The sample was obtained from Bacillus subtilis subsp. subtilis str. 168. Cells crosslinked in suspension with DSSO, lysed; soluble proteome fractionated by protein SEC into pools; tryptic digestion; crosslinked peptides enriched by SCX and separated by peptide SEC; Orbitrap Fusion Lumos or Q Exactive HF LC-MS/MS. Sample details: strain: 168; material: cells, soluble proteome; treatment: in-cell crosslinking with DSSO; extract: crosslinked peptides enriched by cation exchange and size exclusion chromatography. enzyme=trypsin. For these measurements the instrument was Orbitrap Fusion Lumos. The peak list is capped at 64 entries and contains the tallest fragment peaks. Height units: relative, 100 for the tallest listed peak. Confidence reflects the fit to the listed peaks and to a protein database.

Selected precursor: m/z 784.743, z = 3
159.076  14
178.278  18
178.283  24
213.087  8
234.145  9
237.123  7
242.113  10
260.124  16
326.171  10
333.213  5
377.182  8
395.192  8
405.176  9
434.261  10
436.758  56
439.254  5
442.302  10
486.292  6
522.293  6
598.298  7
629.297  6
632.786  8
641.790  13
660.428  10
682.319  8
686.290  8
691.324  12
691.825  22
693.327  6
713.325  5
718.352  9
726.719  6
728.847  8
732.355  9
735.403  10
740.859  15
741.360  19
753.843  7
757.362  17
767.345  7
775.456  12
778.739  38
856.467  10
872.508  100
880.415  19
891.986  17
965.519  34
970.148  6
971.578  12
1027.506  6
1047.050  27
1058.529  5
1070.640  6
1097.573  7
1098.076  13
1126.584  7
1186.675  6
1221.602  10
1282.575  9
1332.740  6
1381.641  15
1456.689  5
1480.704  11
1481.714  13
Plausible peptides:
1. TGTYFAIEHFDVVPDLITVSK (confidence 99%)
PTMs: none
Theoretical neutral mass: 2351.2049 Da
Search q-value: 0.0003
Species: Bacillus subtilis
Neutral mass: 2351.207 Da
Assignments: {"b2": 159.076, "internal-PD": 213.087, "y2": 234.145, "b3-H2O": 242.113, "b3": 260.124, "internal-PDL": 326.171, "y3": 333.213, "b4-H2O": 405.176, "y4": 434.261, "y8++": 436.758, "internal-PDLI": 439.254, "y9++": 486.292, "b11-H2O++": 632.786, "b11++": 641.790, "y6": 660.428, "b12-H2O++": 682.319, "b12++": 691.324, "y13++": 735.403, "b13++": 740.859, "b13++ isotope": 741.360, "y7": 775.456, "precursor-H2O+++": 778.739, "y15++": 856.467, "y8": 872.508, "y16++": 891.986, "y17++": 965.519, "y9": 971.578, "y18++": 1047.050, "y10": 1070.640, "y19++": 1097.573, "y19++ isotope": 1098.076, "b11": 1282.575, "y12": 1332.740, "b12": 1381.641, "b13": 1480.704, "b13 isotope": 1481.714}